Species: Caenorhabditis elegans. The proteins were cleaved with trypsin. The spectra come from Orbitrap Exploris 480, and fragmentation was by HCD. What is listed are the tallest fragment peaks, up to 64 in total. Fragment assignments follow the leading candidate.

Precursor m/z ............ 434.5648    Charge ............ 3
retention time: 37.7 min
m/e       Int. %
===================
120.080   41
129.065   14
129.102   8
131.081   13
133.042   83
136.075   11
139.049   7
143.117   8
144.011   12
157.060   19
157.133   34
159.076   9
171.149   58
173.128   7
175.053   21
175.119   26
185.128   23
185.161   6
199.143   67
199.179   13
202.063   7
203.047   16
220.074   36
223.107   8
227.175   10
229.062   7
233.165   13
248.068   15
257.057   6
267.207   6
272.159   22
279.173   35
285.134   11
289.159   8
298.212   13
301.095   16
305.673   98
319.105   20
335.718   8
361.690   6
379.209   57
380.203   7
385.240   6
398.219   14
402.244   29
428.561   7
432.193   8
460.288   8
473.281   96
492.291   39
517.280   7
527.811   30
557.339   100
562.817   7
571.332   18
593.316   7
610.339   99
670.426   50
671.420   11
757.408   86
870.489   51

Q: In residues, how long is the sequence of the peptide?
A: Length: 11 residues.

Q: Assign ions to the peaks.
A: 175.119 [y1]; 289.159 [y2]; 402.244 [y3]; 473.281 [y4]; 610.339 [y5]; 305.673 [y5++]; 757.408 [y6]; 379.209 [y6++]; 870.489 [y7]; 492.291 [y8++]; 527.811 [y9++]; 571.332 [y10++]; 248.068 [b2]; 319.105 [b3]; 432.193 [b4]; 593.316 [y5-NH3]; 562.817 [y10-NH3++]; 301.095 [b3-H2O]; 133.042 [a1]; 220.074 [a2]; 428.561 [parent-H2O+++]; 131.081 [int(SA-CO)]; 157.133 [int(AI-CO)]; 159.076 [int(SA)]; 185.128 [int(AI)]; 199.179 [int(IL-CO)]; 227.175 [int(IL)]; 272.159 [int(SAI)]; 285.134 [int(FH)]; 298.212 [int(AIL)]; 385.240 [int(SAIL)]; 398.219 [int(LFH)]; 120.080 [imm. F]

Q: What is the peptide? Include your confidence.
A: C[Carbamidomethyl]SAILFHALNR [99%]

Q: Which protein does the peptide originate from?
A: Piwi domain-containing protein (ppw-2, Q9N585), residues 137 to 147.

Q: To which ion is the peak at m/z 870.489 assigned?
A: Peak m/z 870.489 -> y7: the last 7 residues (LFHALNR), charge 1+.

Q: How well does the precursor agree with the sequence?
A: Theory gives m/z 434.5643; the error is then +1.2 ppm.